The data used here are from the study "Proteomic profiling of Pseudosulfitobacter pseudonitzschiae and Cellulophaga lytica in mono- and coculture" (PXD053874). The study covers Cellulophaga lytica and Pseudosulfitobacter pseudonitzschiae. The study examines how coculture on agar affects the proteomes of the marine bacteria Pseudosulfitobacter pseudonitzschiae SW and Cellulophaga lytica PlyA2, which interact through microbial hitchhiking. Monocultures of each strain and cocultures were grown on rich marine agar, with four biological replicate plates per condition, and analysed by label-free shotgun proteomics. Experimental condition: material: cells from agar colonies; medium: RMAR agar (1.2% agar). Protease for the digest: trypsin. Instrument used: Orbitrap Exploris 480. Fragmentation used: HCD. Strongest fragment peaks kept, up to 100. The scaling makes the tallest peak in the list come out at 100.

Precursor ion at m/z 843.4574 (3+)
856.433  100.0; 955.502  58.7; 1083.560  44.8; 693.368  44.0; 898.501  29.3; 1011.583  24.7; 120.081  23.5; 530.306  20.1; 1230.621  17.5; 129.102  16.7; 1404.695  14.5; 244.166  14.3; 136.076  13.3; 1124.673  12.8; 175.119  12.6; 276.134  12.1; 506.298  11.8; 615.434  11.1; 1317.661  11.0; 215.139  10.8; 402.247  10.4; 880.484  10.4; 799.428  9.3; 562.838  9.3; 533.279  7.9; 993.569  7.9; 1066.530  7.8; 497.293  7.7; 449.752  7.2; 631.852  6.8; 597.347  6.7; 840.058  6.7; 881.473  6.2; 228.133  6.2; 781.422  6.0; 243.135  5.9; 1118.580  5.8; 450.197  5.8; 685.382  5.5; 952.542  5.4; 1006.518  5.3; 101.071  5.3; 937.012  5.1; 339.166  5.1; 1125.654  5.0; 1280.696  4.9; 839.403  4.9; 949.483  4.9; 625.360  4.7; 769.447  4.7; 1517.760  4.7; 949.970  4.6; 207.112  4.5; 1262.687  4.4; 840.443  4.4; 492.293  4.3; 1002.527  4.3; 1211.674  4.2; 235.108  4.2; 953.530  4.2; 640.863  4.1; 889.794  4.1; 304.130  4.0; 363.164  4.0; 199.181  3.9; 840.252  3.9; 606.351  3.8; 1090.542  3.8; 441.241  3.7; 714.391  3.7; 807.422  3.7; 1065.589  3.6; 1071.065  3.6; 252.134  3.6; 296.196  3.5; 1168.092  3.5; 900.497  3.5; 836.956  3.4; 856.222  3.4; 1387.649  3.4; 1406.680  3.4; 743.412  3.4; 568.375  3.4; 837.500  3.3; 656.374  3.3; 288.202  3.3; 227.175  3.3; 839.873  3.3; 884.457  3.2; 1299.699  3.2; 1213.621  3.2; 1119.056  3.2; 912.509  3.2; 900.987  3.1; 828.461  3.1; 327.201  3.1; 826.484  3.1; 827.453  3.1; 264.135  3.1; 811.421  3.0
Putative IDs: {"ELNSKLNVLLSSFQVYYQNLR": 0.99}
PTMs: none; Molecular formula: C115H182N30O34; Theoretical neutral mass: 2527.3435 Da; Mass error: +2.7 ppm; Intensity explained: 74%; Backbone bonds with an ion: 16 of 20; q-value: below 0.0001; Neutral mass: 2527.350 Da; Order not shown by the fragments: E1-L2, N3-L6
Fragment assignments: 101.071 immonium Q | 120.081 immonium F | 136.076 immonium Y | 175.119 y1 | 199.181 int. LL-28 | 207.112 int. SF-28 | 215.139 a2 | 227.175 int. LL | 228.133 int. LN | 235.108 int. SF | 243.135 b2 | 276.134 int. FQ | 288.202 y2 | 327.201 int. LNV | 339.166 b3-18 | 363.164 int. SFQ | 402.247 y3 | 441.241 b8-17(2+) | 449.752 b8(2+) | 450.197 int. SSFQ | 497.293 b9-18(2+) | 506.298 b9(2+) | 530.306 y4 | 562.838 b10(2+) | 597.347 b11-18(2+) | 606.351 b11(2+) | 640.863 b12-18(2+) | 685.382 b6 | 693.368 y5 | 714.391 b13-18(2+) | 781.422 b7-18 | 799.428 b7 | 807.422 y13-17(2+) | 828.461 b15-17(2+) | 836.956 b15(2+) | 839.403 y6-17 | 856.433 y6 | 880.484 b8-18 | 881.473 b8-17 | 898.501 b8 | 955.502 y7 | 993.569 b9-18 | 1011.583 b9 | 1066.530 y8-17 | 1083.560 y8 | 1124.673 b10 | 1213.621 y9-17 | 1230.621 y9 | 1317.661 y10 | 1387.649 y11-17 | 1404.695 y11 | 1517.760 y12